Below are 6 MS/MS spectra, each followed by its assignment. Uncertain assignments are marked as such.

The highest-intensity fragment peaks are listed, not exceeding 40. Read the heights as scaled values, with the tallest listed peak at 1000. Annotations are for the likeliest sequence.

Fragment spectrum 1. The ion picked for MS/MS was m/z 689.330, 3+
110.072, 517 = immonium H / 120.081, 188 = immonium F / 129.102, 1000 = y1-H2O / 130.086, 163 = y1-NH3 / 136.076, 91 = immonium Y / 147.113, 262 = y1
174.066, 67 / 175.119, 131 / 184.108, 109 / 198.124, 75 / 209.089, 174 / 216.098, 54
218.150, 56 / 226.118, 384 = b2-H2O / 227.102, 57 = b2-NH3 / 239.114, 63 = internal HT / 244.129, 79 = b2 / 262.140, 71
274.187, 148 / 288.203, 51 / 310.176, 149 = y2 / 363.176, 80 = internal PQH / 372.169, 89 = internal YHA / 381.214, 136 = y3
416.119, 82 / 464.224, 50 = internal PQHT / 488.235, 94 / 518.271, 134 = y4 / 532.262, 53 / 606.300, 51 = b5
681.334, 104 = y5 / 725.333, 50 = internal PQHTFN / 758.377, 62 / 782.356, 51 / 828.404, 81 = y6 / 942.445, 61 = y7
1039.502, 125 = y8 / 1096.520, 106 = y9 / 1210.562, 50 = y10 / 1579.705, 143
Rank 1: DKPQHTFNGPNFYHAYK picked at isotope +2
How sure: 0.99
Alternatives: none
Explained intensity: 74% | Stretches of unproven order: D1-K2, P3-H5, T6-F7

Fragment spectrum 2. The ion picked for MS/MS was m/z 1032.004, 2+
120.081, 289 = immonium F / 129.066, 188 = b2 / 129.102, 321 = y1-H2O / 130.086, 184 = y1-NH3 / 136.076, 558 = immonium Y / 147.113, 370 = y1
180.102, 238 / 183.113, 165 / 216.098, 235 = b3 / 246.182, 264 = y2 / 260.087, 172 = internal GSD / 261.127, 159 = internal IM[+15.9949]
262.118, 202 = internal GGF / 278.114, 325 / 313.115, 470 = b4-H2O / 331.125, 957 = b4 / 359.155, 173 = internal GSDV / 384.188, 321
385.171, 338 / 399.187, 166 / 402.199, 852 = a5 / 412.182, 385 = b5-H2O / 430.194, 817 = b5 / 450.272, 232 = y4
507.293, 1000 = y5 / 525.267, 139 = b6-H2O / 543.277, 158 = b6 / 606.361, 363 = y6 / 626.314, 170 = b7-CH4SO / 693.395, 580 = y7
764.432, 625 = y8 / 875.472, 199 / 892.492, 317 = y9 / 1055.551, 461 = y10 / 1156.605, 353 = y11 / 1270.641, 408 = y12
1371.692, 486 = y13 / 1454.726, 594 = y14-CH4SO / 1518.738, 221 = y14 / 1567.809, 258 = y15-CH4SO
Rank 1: AGSDVIM[+15.9949]TNTYQASVGGFVK picked at isotope +2
How sure: 0.99
Alternatives: none
Explained intensity: 88% | Stretches of unproven order: A1-G2, G17-F18

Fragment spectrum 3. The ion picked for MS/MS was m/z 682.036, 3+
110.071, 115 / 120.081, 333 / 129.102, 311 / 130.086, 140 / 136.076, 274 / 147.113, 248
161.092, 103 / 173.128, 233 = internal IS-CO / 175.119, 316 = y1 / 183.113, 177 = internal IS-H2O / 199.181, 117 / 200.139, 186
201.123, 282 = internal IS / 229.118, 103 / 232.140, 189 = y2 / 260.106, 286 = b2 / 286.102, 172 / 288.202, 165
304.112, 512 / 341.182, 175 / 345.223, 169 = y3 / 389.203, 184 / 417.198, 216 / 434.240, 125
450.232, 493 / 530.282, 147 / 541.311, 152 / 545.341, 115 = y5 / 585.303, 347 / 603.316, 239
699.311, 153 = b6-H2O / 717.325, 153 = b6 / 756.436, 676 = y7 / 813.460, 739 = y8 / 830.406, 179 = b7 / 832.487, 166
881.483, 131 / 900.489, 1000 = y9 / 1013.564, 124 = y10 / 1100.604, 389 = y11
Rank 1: VC[+57.0215]IQDTLISLSGPNSIIGR picked at isotope +1
How sure: 0.99
Alternatives: none
Explained intensity: 50% | Stretches of unproven order: V1-C2, I3-T6, P13-N14, S15-I16

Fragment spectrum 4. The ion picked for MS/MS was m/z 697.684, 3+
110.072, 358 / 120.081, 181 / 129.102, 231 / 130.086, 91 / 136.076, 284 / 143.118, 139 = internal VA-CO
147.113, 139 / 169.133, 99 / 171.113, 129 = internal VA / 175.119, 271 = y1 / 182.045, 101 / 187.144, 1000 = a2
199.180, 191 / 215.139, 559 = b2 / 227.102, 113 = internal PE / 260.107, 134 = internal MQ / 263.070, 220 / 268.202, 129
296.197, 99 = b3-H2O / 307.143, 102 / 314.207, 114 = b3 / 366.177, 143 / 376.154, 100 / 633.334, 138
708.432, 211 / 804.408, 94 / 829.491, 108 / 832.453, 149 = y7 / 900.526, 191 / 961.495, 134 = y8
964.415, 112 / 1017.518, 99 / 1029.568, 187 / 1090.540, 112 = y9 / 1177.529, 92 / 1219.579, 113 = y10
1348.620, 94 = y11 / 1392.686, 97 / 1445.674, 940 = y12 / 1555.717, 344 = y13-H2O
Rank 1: TLVAMQPEEEEAEEISKR picked at isotope +2
How sure: 0.90
Alternatives: none
Explained intensity: 55% | Stretches of unproven order: T1-L2, A4-Q6, A12-K17

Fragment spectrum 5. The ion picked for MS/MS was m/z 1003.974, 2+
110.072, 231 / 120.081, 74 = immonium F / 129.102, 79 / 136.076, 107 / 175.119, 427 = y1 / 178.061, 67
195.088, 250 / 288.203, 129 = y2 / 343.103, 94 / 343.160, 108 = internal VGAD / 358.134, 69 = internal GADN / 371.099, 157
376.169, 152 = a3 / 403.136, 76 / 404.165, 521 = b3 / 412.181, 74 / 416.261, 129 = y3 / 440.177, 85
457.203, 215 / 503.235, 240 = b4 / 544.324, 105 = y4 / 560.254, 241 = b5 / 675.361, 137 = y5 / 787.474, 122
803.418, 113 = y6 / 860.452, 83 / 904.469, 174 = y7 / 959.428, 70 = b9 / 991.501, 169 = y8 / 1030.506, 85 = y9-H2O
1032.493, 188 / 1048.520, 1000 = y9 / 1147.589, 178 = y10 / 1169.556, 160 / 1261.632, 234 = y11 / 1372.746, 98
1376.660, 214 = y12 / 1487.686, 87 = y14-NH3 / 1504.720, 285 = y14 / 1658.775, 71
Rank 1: C[+39.9949]FIVGADNVGSTQMQQIR
How sure: 0.70
Alternatives: none

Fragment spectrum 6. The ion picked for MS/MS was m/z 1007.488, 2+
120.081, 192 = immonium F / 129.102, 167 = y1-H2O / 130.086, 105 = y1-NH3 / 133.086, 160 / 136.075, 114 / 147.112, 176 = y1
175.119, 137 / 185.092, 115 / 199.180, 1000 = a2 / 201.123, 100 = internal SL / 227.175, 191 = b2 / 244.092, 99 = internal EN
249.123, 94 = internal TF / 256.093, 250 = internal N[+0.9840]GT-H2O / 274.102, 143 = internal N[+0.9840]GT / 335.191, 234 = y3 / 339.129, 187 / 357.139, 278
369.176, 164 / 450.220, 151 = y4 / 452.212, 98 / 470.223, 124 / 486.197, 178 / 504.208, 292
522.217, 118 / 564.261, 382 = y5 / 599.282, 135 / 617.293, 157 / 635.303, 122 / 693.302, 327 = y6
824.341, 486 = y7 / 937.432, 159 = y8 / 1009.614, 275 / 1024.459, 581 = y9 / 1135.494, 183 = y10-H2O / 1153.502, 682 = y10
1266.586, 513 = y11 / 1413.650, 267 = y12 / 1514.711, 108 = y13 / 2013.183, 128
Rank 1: LIN[+0.9840]GTTFIESLMENDSTK
How sure: 0.90
Alternatives: none
Explained intensity: 70% | Stretches of unproven order: N3-T5, S16-T17

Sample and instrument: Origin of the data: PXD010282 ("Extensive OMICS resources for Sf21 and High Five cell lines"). Species listed for the study: Spodoptera frugiperda and Trichoplusia ni. Cleavage enzyme: trypsin. Where isotope peaks gave a fragment's charge, it was converted to its singly charged m/z.